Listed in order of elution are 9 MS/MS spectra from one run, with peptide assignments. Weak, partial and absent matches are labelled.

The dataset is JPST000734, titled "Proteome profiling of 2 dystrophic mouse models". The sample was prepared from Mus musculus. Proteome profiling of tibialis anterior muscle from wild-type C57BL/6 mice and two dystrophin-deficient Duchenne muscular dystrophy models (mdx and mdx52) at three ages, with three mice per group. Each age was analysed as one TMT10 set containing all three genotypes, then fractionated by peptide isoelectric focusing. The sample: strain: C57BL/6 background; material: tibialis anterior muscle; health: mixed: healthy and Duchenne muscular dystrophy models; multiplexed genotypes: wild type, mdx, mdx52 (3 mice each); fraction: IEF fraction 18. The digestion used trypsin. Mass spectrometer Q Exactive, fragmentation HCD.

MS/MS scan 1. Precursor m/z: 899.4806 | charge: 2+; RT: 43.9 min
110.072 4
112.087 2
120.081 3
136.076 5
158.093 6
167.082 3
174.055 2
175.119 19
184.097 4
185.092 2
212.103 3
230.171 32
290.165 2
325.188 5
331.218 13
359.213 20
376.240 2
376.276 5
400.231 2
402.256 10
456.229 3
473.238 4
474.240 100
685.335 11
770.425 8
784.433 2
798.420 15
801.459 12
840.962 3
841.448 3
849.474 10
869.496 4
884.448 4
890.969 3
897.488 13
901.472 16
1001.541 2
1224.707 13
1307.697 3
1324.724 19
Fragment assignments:
175.119,y1
901.472,y7
1324.724,y11
359.213,b1
474.240,b2
685.335,b4
798.420,b5
897.488,b6
158.093,y1-17
884.448,y7-17
1307.697,y11-17
456.229,b2-18
331.218,a1
770.425,a5
869.496,a6
890.969,precursor-17^2
167.082,int(PS-18)
185.092,int(PS)
212.103,int(PN)
325.188,int(PNL)
112.087,imm R-17
230.171,tag ion
Shortlist:
1) [TMT6plex]-EDPNLVPSISNK[Succinyl]R | 0.70
2) anything else | 0.30
Neutral mass: 1796.947 Da

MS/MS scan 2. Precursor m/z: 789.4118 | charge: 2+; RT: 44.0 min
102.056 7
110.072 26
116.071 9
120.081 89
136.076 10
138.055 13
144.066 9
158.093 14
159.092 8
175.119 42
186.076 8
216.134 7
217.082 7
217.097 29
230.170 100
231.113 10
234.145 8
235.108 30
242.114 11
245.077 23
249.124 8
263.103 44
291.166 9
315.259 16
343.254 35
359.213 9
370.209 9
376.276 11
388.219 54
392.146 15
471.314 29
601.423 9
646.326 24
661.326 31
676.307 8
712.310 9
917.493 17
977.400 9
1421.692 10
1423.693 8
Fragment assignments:
175.119,y1
661.326,y6
343.254,b1
471.314,b2
917.493,b5
158.093,y1-17
977.400,y8-17
315.259,a1
102.056,imm E
159.092,imm W
230.170,tag ion
Shortlist:
1) [TMT6plex]-LQLW[Dioxidation]DTAGQER | 0.35
2) anything else | 0.65
Neutral mass: 1576.809 Da

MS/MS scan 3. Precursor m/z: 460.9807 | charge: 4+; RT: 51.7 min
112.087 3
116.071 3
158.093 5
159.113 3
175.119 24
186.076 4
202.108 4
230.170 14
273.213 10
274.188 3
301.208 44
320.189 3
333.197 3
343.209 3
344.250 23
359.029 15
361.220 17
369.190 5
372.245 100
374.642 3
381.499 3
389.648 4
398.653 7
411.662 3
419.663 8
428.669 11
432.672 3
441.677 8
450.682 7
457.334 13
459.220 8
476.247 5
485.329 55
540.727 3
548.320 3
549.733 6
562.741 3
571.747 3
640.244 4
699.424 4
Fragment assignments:
175.119,y1
274.188,y2
361.220,y3
450.682,y8^2
571.747,y10^2
301.208,b1
372.245,b2
485.329,b3
699.424,b5
158.093,y1-17
343.209,y3-18
441.677,y8-18^2
562.741,y10-18^2
273.213,a1
344.250,a2
457.334,a3
112.087,imm R-17
230.170,tag ion
Shortlist:
1) [TMT6plex]-AALVDLEPGTMDSVR with a calcium ion in place of two protons (+37.947 Da) (unlocalised) | 0.90
Neutral mass: 1839.894 Da

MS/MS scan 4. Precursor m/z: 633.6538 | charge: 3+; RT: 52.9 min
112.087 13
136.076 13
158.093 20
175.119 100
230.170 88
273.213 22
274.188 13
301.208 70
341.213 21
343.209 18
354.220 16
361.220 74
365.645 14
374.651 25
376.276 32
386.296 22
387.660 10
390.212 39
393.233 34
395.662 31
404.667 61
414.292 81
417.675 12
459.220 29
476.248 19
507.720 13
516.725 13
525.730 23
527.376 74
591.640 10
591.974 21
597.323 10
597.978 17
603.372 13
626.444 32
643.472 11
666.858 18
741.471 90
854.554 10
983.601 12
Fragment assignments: nothing assigned
Shortlist: unassigned
Neutral mass: 1897.940 Da

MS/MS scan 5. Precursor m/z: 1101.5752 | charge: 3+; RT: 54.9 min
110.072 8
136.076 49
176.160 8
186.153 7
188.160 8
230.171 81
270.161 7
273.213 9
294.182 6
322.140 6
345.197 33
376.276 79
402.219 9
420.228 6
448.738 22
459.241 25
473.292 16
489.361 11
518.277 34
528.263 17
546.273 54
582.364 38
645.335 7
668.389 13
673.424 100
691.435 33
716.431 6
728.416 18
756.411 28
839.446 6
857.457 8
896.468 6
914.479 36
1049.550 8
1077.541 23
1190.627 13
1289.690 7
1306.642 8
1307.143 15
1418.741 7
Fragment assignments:
376.276,y1
489.361,y2
691.435,y3
582.364,y5^2
668.389,y7^2
345.197,b1
402.219,b2
459.241,b3
546.273,b4
756.411,b6
857.457,b7
914.479,b8
1077.541,b9
1190.627,b10
1289.690,b11
1418.741,b12
1306.642,b20^2
673.424,y3-18
528.263,b4-18
839.446,b7-18
896.468,b8-18
518.277,a4
728.416,a6
1049.550,a9
322.140,int(TGY)
473.292,int(DK[TMT6plex])
136.076,imm Y
230.171,tag ion
1307.143,b20^2+i
Shortlist:
1) [TMT6plex]-DGGSPITGYLVEYQEEGDK[TMT6plex]DW[Oxidation]IK[TMT6plex] | 0.90
Precursor error: +2.3 ppm
Neutral mass: 3301.704 Da

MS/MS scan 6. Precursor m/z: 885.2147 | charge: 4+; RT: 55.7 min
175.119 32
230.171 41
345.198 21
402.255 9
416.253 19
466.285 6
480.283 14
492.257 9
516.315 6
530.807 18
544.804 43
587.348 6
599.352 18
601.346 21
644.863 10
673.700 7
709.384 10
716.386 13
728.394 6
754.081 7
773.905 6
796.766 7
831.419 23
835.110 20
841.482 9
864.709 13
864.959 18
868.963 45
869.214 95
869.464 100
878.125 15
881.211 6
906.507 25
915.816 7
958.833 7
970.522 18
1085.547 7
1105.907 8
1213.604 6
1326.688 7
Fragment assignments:
175.119,y1
516.315,y4
345.198,b1
416.253,b3^2
480.283,b4^2
544.804,b5^2
601.346,b6^2
644.863,b7^2
709.384,b8^2
773.905,b9^2
831.419,b10^2
673.700,b11^3
716.386,b12^3
754.081,b13^3
796.766,b14^3
835.110,b15^3
878.125,b16^3
915.816,b17^3
958.833,b18^3
599.352,y5-64
728.394,y6-64
841.482,y7-64
970.522,y8-64
1085.547,y9-64
1213.604,y10-64
1326.688,y11-64
868.963,precursor-64^4
230.171,tag ion
869.214,precursor-64^4+i
869.464,precursor-64^4+2i
Shortlist:
1) [TMT6plex]-DK[TMT6plex]EQELSEEDK[TMT6plex]QLQDELEM[Oxidation]LVER with an M+1 precursor | 0.99
Neutral mass: 3536.830 Da (M+1 peak)

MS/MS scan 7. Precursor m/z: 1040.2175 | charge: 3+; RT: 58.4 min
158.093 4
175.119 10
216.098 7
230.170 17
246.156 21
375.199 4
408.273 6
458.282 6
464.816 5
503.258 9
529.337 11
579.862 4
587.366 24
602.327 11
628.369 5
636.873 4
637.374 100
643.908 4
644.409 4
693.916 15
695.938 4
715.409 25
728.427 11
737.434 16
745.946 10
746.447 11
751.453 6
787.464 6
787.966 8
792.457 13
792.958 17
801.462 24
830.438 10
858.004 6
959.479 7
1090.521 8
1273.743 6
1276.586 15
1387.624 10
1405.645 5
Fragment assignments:
175.119,y1
246.156,y2
375.199,y3
503.258,y4
602.327,y5
715.409,y6
830.438,y7
959.479,y8
1090.521,y9
1276.586,y11
458.282,b1
408.273,b2^2
464.816,b3^2
529.337,b4^2
579.862,b5^2
1273.743,b6
637.374,b6^2
693.916,b7^2
737.434,b8^2
801.462,b9^2
858.004,b10^2
158.093,y1-17
1387.624,y12-17
628.369,b6-18^2
728.427,b8-18^2
792.457,b9-18^2
216.098,int(SQ)
230.170,tag ion
792.958,b9-18^2+i
Shortlist:
1) [TMT6plex]-K[Succinyl]K[TMT6plex]LETDISQIQGEMEDIVQEAR | 0.85
2) anything else | 0.15
Precursor error: +1.2 ppm
Neutral mass: 3117.631 Da

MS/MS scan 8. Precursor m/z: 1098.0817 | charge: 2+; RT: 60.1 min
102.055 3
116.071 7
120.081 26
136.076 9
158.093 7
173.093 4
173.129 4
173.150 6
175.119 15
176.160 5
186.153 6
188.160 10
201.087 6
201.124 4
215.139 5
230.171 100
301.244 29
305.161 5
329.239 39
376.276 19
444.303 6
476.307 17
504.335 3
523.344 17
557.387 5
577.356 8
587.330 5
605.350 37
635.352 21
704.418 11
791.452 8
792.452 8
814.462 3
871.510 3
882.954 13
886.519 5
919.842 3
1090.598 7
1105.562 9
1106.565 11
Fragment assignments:
175.119,y1
635.352,y5
1105.562,y9
329.239,b1
476.307,b2
605.350,b3
704.418,b4
791.452,b5
1090.598,b8
158.093,y1-17
305.161,y2-17
886.519,b6-18
301.244,a1
577.356,a3
173.129,int(SL-28)
201.124,int(SL)
102.055,imm E
120.081,imm F
230.171,tag ion
792.452,b5+i
1106.565,y9+i
Shortlist:
1) [TMT6plex]-VFEVSLADLQNDE[Methyl]VAFR | 0.85
2) anything else | 0.15
Precursor error: +0.7 ppm
Neutral mass: 2194.149 Da

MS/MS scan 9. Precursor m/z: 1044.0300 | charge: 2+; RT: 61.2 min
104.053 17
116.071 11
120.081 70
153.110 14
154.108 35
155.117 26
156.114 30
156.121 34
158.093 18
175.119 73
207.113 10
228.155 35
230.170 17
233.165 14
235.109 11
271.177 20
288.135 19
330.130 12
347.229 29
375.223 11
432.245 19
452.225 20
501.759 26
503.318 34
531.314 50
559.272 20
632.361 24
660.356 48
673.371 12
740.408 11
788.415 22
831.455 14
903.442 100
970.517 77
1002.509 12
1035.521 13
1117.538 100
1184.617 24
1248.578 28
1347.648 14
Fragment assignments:
175.119,y1
740.408,y6
1248.578,b9
1347.648,b10
158.093,y1-17
271.177,y2-17
1035.521,precursor-17^2
104.053,imm M
120.081,imm F
230.170,tag ion
Shortlist:
1) [TMT6plex]-FGVEQD[Dehydrated]VDM[Oxidation]VFASFIR | 0.20
2) [TMT6plex]-FGVEQDVD[Dehydrated]M[Oxidation]VFASFIR | 0.15
3) anything else | 0.65
The site of the modification is ambiguous.
Neutral mass: 2086.045 Da